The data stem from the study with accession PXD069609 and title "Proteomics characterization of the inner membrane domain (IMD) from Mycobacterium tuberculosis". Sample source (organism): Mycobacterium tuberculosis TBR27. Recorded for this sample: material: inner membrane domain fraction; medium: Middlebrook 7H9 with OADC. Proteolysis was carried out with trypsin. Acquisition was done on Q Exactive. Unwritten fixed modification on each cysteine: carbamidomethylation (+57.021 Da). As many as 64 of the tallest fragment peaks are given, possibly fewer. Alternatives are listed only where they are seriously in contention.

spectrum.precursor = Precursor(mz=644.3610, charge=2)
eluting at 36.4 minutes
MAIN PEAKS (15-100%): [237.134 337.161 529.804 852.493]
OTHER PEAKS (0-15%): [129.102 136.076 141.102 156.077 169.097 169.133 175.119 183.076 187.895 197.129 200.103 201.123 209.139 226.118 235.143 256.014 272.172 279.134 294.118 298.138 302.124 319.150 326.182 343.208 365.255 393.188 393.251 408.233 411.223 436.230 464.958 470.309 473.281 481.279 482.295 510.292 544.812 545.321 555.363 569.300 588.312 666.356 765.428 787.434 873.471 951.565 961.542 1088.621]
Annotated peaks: internal PA-CO = 141.102 | internal PA = 169.097 | internal VP-CO = 169.133 | y1 = 175.119 | b2-NH3 = 183.076 | internal VP = 197.129 | b2 = 200.103 | internal HV-CO = 209.139 | internal HV = 237.134 | internal PAE = 298.138 | b3-H2O = 319.150 | y3-NH3 = 326.182 | b3 = 337.161 | y3 = 343.208 | a4 = 408.233 | internal PAEL = 411.223 | b4 = 436.230 | internal PAELV = 510.292 | y10^2+ = 544.812 | y10^2+ 13C = 545.321 | y5 = 555.363 | y8 = 852.493 | y9 = 951.565 | y10 = 1088.621
Proposed sequence: AQHVPAELVPAR
Chance of being right: 0.99
Chemical formula: C57H94N18O16
Monoisotopic mass: 1286.7095 Da
Error: -1.6 ppm
Matched intensity: 75%
Bond coverage: 6 of 11
Protein: Probable copper-exporting P-type ATPase V (ctpV, P9WPS3)
Species: Mycobacterium tuberculosis
Residues whose order the peaks leave open: A1-Q2, P5-E7, L8-V9, P10-A11